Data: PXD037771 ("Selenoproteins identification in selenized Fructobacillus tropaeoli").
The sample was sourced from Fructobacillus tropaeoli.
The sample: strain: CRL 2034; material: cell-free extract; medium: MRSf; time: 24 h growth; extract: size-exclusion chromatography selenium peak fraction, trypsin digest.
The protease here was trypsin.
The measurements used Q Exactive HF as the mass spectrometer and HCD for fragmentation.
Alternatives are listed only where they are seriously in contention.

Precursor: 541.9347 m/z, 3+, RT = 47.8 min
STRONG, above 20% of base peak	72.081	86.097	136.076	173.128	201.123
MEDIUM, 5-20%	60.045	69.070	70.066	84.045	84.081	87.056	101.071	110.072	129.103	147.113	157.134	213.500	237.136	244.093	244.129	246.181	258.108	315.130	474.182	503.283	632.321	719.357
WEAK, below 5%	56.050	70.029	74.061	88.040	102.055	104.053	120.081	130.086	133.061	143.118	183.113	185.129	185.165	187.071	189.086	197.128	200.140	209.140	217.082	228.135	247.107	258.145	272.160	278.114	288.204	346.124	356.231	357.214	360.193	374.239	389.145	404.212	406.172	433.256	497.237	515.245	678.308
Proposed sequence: SLADQYNISEEQVK
Assignment confidence: very high, 99%
Competing matches: none
Mass error: +2.1 ppm
Source protein: Trigger factor (tig, A0A3F3GZ32)
Position in protein: 389-402
Neutral mass: 1622.782 Da
Residues the ladder does not order: S1-L2, D4-Q5, N7-I8
Interpreted peaks:
- 147.113: y1 +K
- 74.061: y1(2+)
- 246.181: y2 +V
- 374.239: y3 +Q
- 503.283: y4 +E
- 632.321: y5 +E
- 719.357: y6 +S
- 201.123: b2 +SL
- 272.160: b3 +A
- 515.245: b5 +DQ
- 678.308: b6 +Y
- 129.103: y1-H2O
- 130.086: y1-NH3
- 356.231: y3-H2O
- 357.214: y3-NH3
- 183.113: b2-H2O
- 497.237: b5-H2O
- 60.045: a1
- 173.128: a2
- 157.134: int. LA-CO
- 185.129: int. LA
- 187.071: int. AD
- 189.086: int. SE-CO
- 200.140: int. NI-CO
- 217.082: int. SE
- 228.135: int. NI
- 244.093: int. DQ
- 258.108: int. EQ
- 278.114: int. YN
- 315.130: int. ADQ
- 346.124: int. SEE
- 406.172: int. QYN
- 474.182: int. SEEQ
- 72.081: immonium V
- 84.045: immonium E-H2O
- 84.081: immonium K-NH3
- 86.097: immonium L/I
- 87.056: immonium N
- 88.040: immonium D
- 101.071: immonium Q
- 102.055: immonium E
- 136.076: immonium Y